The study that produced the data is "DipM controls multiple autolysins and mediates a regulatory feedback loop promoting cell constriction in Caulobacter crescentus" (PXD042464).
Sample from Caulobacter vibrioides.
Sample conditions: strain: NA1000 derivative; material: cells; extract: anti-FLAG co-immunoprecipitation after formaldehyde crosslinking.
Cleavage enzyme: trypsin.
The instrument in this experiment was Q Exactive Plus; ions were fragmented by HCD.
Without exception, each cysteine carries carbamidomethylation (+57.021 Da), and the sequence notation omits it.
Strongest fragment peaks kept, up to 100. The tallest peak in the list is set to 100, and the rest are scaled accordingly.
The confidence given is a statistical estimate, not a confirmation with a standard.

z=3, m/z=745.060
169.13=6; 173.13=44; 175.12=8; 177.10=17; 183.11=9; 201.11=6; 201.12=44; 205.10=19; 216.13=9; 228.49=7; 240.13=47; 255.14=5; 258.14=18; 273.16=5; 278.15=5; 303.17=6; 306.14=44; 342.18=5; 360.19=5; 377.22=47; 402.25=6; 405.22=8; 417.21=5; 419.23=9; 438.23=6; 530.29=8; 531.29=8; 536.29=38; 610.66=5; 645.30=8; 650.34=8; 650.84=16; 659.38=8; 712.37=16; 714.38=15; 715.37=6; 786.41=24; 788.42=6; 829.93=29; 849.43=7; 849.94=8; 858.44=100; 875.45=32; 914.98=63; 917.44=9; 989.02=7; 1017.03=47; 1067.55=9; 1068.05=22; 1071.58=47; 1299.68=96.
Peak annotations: 175.12: y1, 303.17: y2, 402.25: y3, 531.29: y4, 659.38: y5, 788.42: y6, 875.45: y7, 438.23: y7++, 1071.58: y9, 536.29: y9++, 1299.68: y11, 650.34: y11++, 714.38: y12++, 786.41: y14++, 829.93: y15++, 858.44: y16++, 914.98: y17++, 1017.03: y19++, 1067.55: y20++, 201.12: b2, 258.14: b3, 405.22: b4, 849.43: y16-H2O++, 183.11: b2-H2O, 240.13: b3-H2O, 173.13: a2, 377.22: a4, 177.10: internal GF-CO, 205.10: internal GF, 216.13: internal SK, 306.14: internal TGF, 360.19: internal SGSK
Leading candidate: VTGFLGSGSKPMPVSEKEVQR 0.99
PTMs: none | Chemical formula: C97H161N27O31S | Calculated mass: 2232.1573 Da | Intensity explained: 85% | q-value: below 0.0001 | Protein: Transcription termination/antitermination protein NusG (nusG, A0A0H3CCY8) | Position in protein: 93-113 | Observed mass: 2232.158 Da | Order not shown by the fragments: G8-S9, P11-M12, P13-V14